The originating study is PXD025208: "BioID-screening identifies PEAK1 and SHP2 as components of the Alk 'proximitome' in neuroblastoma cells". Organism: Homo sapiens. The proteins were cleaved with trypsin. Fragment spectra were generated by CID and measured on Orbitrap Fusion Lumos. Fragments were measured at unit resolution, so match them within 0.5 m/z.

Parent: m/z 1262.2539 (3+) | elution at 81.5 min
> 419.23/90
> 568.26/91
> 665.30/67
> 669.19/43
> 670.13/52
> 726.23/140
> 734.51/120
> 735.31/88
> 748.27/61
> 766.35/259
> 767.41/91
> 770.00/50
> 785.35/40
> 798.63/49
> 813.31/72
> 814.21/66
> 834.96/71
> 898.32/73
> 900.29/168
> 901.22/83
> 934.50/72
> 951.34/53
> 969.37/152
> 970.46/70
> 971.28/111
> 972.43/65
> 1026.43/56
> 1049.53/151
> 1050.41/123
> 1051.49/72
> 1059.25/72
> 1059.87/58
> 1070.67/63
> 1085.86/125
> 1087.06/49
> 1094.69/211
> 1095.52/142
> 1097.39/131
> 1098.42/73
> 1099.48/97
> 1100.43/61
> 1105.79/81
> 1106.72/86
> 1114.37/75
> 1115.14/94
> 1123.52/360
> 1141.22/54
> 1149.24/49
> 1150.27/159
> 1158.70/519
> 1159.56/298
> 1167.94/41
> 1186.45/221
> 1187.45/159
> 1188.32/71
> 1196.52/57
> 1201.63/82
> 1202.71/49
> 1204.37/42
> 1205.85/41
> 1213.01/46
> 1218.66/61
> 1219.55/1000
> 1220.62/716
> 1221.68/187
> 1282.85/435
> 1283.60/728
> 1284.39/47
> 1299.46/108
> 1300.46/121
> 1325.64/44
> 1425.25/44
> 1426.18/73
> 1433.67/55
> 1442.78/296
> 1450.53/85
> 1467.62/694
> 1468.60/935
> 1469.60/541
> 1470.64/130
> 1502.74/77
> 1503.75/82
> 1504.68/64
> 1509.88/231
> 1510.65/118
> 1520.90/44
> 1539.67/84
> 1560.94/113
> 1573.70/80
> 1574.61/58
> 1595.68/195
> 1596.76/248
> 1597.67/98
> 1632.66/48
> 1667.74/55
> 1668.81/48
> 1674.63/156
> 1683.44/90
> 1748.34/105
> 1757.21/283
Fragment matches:
m/z 419.23: y3 +FPR
m/z 834.96: y17 2+
m/z 1283.60: y26 2+
m/z 1426.18: y29 2+ +DGL
m/z 1560.94: y32 2+ +TPA
m/z 1632.66: y34 2+ +GS
m/z 665.30: b4
m/z 766.35: b5 +T
m/z 934.50: b7 +PA
m/z 1049.53: b8 +D
m/z 1219.55: b10 +GL
m/z 1502.74: b13 +PGE
m/z 1573.70: b14 +A
m/z 1059.25: b19 2+
m/z 1094.69: b20 2+ +A
m/z 1123.52: b21 2+ +G
m/z 1158.70: b22 2+ +A
m/z 1299.46: b25 2+ +PAL
m/z 1757.21: b34 2+
m/z 748.27: b5-H2O
m/z 1201.63: b10-H2O
m/z 1748.34: b34-H2O 2+
m/z 1106.72: y22 2+ or b9
m/z 767.41: b5 isotope
m/z 1050.41: b8 isotope
m/z 1202.71: b10-H2O isotope
m/z 1220.62: b10 isotope
m/z 1503.75: b13 isotope
m/z 1574.61: b14 isotope
Suggested sequence: (tmtpro)-SEGSTPADGLPGEAAEDDLAGAPALSQASSGTC(triox)FPR
Reliability: very weak, 25%
Other contenders: n/a